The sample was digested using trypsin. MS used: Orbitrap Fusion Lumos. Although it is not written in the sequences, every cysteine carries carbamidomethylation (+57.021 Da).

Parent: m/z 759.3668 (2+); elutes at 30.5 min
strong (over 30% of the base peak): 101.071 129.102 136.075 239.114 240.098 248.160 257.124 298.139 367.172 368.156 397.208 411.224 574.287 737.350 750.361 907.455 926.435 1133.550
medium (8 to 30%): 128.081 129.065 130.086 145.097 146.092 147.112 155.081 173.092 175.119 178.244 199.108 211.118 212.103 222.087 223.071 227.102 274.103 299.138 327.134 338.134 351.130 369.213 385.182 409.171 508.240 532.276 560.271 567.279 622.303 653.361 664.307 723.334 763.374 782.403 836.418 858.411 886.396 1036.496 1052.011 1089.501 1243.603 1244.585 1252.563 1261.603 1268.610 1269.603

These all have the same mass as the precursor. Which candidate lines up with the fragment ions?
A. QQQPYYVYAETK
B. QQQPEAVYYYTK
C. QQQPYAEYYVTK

Answer: B
Matched b and y fragment ions: 8 for A, 13 for B and 8 for C.

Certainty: confident
Annotated peaks: [(101.071, "a1"), (129.102, "y1-H2O"), (130.086, "y1-NH3"), (136.075, "Y immonium"), (147.112, "y1"), (199.108, "int. PE-CO"), (227.102, "int. PE"), (239.114, "b2-H2O"), (240.098, "b2-NH3"), (248.160, "y2"), (257.124, "b2"), (298.139, "int. PEA"), (299.138, "int. YY-CO"), (327.134, "int. YY"), (367.172, "b3-H2O"), (368.156, "b3-NH3"), (385.182, "b3"), (397.208, "int. PEAV"), (411.224, "y3"), (560.271, "int. PEAVY"), (567.279, "y9++"), (574.287, "y4"), (622.303, "y10-H2O++"), (664.307, "b6-H2O"), (723.334, "int. PEAVYY"), (737.350, "y5"), (750.361, "p-H2O++"), (763.374, "b7-H2O"), (836.418, "y6"), (907.455, "y7"), (926.435, "b8-H2O"), (1036.496, "y8"), (1089.501, "b9-H2O"), (1133.550, "y9"), (1243.603, "y10-H2O"), (1244.585, "y10-NH3"), (1252.563, "b10-H2O"), (1261.603, "y10")]